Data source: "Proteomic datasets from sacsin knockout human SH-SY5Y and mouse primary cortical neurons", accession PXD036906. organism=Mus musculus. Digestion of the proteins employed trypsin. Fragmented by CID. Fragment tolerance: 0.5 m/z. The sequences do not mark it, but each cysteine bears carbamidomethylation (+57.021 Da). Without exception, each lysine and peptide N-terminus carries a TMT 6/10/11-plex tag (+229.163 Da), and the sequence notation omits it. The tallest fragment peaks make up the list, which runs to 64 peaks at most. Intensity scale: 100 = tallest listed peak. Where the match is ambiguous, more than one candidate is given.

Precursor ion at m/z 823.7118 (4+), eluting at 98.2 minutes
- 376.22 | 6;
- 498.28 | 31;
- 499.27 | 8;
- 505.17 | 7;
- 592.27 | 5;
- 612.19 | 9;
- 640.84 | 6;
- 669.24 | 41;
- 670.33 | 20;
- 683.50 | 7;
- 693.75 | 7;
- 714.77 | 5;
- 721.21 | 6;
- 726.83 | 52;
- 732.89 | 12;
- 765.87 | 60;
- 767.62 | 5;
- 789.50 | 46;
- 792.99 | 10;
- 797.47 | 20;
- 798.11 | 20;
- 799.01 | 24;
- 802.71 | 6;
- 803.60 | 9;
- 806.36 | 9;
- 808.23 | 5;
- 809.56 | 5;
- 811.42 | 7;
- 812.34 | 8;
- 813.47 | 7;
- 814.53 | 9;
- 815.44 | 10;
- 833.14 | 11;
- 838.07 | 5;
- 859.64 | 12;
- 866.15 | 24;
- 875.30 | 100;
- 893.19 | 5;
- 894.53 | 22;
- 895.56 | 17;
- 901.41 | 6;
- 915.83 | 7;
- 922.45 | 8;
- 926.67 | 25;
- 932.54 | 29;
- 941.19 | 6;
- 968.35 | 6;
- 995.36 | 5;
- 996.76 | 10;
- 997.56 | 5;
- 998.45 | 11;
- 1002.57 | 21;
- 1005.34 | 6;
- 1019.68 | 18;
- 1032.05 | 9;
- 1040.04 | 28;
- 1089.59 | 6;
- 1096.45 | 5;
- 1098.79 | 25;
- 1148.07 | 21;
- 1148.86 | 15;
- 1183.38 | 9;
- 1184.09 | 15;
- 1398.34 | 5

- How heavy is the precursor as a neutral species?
  Applying (m/z − 1.00728) × 4 yields 3290.818 Da.

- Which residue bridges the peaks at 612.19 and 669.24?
  The gap is 57.05, which matches glycine (G), residue mass 57.02.

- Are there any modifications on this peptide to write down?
  Nope.

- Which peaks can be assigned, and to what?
  498.28 is y4 | 612.19 is y5 +N | 669.24 is y6 +G | 798.11 is y7 +E | 1096.45 is y10 +VAQ | 968.35 is b7 | 683.50 is b11++ | 767.62 is b13++ +PA | 859.64 is b15++ +LA | 941.19 is b16++ +Y | 1005.34 is b17++ +E | 1098.79 is b19++ +SV | 1148.07 is b20++ +V | 1184.09 is b21++ +A | 814.53 is y15-H2O++ | 996.76 is b17-H2O++ | 1040.04 is b18-H2O++ | 1089.59 is b19-H2O++ | 875.30 is y25+++ or b23+++ | 499.27 is y4 13C

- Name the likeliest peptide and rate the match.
  * ILVDLANPSGRPALAYESVVAQEGNPILR [0.99]

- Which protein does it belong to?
  Plexin-A1 (Plxna1, P70206), residues 458 to 486.